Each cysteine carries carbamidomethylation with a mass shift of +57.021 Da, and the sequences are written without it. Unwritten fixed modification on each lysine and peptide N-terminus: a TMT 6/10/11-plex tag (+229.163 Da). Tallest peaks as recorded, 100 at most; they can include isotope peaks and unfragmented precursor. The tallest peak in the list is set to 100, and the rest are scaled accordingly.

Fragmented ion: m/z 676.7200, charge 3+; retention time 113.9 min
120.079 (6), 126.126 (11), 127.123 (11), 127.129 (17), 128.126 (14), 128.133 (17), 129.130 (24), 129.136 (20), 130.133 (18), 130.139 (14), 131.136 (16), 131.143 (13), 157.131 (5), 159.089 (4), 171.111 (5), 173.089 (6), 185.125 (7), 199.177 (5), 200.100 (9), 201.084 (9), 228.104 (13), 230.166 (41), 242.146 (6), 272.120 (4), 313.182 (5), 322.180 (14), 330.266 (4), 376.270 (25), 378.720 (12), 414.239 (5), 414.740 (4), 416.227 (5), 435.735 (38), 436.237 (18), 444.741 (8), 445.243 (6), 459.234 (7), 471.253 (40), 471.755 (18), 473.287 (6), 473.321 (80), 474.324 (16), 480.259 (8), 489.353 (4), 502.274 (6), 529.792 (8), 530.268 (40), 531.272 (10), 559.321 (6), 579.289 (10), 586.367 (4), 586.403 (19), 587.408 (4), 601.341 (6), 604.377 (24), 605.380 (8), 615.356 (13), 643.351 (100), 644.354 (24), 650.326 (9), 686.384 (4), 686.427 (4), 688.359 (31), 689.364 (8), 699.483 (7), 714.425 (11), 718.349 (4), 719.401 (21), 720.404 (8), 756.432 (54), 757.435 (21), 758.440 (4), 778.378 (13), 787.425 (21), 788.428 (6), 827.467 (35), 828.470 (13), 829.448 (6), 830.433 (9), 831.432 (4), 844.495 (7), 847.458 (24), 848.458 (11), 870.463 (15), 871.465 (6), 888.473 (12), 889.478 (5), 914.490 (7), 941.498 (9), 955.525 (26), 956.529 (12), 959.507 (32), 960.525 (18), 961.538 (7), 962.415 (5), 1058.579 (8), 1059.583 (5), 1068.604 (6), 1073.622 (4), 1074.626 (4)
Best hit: DNALLAQLIQDKLD
ID confidence: 99%
Alternative assignments: none in contention
Mods: only the fixed ones | Intensity explained: 52% | Bond coverage: 10 of 13 | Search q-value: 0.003 | Protein match: Syntaxin-binding protein 1 (Stxbp1, O08599) | Observed mass: 2027.138 Da | Order not fixed by the main ion series: D1-N2, K12-D14
Fragment ions: 604.377 y3, 719.401 y4, 847.458 y5, 1073.622 y7, 601.341 y8^2, 459.234 b2, 530.268 b3, 643.351 b4, 756.432 b5, 827.467 b6, 955.525 b7, 1068.604 b8, 586.367 y3-18, 829.448 y5-18, 830.433 y5-17, 502.274 a3, 615.356 a4, 313.182 internal-LAQ, 714.425 internal-IQDK, 230.166 cleaved tag, 126.126 tag reporter, 127.123 tag reporter, 127.129 tag reporter, 128.126 tag reporter, 128.133 tag reporter, 129.130 tag reporter, 129.136 tag reporter, 130.133 tag reporter, 130.139 tag reporter, 131.136 tag reporter, 131.143 tag reporter, 531.272 b3+i, 605.380 y3+i, 644.354 b4+i, 720.404 y4+i, 757.435 b5+i, 758.440 b5+2i, 828.470 b6+i, 831.432 y5-17+i, 848.458 y5+i, 956.529 b7+i, 1074.626 y7+i

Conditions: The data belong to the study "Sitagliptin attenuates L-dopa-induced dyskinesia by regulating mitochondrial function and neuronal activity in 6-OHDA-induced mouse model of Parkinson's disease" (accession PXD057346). Taxon: Mus musculus. Experimental condition: run type: fraction series; material: striatum; mixed conditions: vehicle + L-dopa and sitagliptin + L-dopa; fraction: fraction 09. The digestion used trypsin. For these measurements the instrument was Orbitrap Exploris 240 and fragmentation was done by HCD.